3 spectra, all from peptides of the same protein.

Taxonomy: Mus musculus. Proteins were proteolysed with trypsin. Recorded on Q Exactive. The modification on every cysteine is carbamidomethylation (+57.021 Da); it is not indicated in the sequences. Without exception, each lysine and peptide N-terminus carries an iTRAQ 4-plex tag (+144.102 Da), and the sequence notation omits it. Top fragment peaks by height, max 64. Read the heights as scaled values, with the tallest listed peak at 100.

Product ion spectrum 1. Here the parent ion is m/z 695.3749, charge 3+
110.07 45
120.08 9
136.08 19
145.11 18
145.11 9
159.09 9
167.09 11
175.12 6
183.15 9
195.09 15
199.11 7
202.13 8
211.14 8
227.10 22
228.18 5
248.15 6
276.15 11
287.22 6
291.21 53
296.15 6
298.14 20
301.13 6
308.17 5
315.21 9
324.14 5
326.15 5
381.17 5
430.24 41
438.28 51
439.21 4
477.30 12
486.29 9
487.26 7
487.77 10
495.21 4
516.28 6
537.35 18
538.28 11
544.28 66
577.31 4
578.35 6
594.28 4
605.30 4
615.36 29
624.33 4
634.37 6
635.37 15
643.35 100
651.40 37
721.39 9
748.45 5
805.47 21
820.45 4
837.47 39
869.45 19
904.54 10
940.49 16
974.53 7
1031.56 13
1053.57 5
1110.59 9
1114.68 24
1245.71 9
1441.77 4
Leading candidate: GLDGGVPEAIGHWNVFK, probability 99%
What each peak is: 110.07 -> imm(H), 120.08 -> imm(F), 145.11 -> whole tag, 159.09 -> imm(W), 167.09 -> internal GH-28, 195.09 -> internal GH, 199.11 -> internal PE-28, 202.13 -> b1, 227.10 -> internal PE, 287.22 -> a2, 291.21 -> y1, 296.15 -> internal HW-28, 298.14 -> internal PEA, 301.13 -> internal WN, 308.17 -> internal IGH, 315.21 -> b2, 324.14 -> internal HW, 381.17 -> internal GHW, 430.24 -> b3, 438.28 -> y2, 487.26 -> b4, 487.77 -> y6^2+, 495.21 -> internal GHWN, 516.28 -> y7^2+, 537.35 -> y3, 544.28 -> b5, 605.30 -> internal PEAIGH, 615.36 -> a6, 624.33 -> b12^2+, 634.37 -> y4-17, 643.35 -> b6, 651.40 -> y4, 721.39 -> y11^2+, 820.45 -> y5-17, 837.47 -> y5, 869.45 -> b8, 940.49 -> b9, 974.53 -> y6, 1031.56 -> y7, 1053.57 -> b10, 1110.59 -> b11, 1441.77 -> y11

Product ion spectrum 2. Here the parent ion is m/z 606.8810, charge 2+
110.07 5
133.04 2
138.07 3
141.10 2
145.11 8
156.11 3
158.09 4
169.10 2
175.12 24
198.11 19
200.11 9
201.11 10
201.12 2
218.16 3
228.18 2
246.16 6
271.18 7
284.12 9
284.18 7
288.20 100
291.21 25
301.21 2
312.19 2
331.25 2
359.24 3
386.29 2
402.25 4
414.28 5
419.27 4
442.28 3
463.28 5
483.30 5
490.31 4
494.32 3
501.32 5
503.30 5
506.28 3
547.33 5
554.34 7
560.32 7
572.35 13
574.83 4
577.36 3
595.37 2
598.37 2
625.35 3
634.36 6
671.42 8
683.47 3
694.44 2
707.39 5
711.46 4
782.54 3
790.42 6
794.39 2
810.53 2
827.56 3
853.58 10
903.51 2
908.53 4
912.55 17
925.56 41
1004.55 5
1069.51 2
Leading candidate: RPLTVVDIR, probability 99%
What each peak is: 145.11 -> whole tag, 158.09 -> y1-17, 175.12 -> y1, 201.12 -> internal TV, 271.18 -> y2-17, 288.20 -> y2, 301.21 -> b1, 312.19 -> internal PLT, 463.28 -> b7^2+, 494.32 -> b3-17, 595.37 -> b4-17, 598.37 -> precursor-17^2+, 625.35 -> internal PLTVVD, 683.47 -> a5, 694.44 -> b5-17, 711.46 -> b5, 782.54 -> a6, 810.53 -> b6, 908.53 -> b7-17, 912.55 -> y8, 925.56 -> b7

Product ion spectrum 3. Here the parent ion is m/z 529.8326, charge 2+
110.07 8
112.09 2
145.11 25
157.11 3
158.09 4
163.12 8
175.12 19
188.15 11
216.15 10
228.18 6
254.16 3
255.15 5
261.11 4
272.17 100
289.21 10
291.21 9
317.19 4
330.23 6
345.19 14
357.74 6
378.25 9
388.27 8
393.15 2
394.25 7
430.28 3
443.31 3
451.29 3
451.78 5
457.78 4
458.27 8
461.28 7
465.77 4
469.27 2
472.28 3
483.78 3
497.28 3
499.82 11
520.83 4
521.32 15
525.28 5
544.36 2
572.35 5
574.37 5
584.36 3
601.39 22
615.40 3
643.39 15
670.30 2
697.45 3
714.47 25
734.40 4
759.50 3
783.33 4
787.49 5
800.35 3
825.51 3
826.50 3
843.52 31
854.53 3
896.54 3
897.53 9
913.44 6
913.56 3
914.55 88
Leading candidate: AELGKPR, probability 99%
What each peak is: 112.09 -> imm(R-17), 145.11 -> whole tag, 157.11 -> y1-18, 158.09 -> y1-17, 175.12 -> y1, 188.15 -> a1, 216.15 -> b1, 254.16 -> y2-18, 255.15 -> y2-17, 272.17 -> y2, 317.19 -> a2, 330.23 -> internal GK, 345.19 -> b2, 357.74 -> y5^2+, 394.25 -> b5^2+, 430.28 -> a3, 443.31 -> internal LGK, 458.27 -> b3, 497.28 -> b4-18, 520.83 -> precursor-18^2+, 521.32 -> precursor-17^2+, 544.36 -> y3, 572.35 -> internal ELGK, 584.36 -> y4-17, 601.39 -> y4, 697.45 -> y5-17, 714.47 -> y5, 787.49 -> b5, 825.51 -> y6-18, 826.50 -> y6-17, 843.52 -> y6

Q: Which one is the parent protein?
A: Cilia- and flagella-associated protein 77 (Cfap77, A0A087WRI3).

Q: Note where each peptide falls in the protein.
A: RPLTVVDIR (34-42), AELGKPR (66-72), GLDGGVPEAIGHWNVFK (91-107).

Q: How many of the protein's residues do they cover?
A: 12% (33 of 283 residues).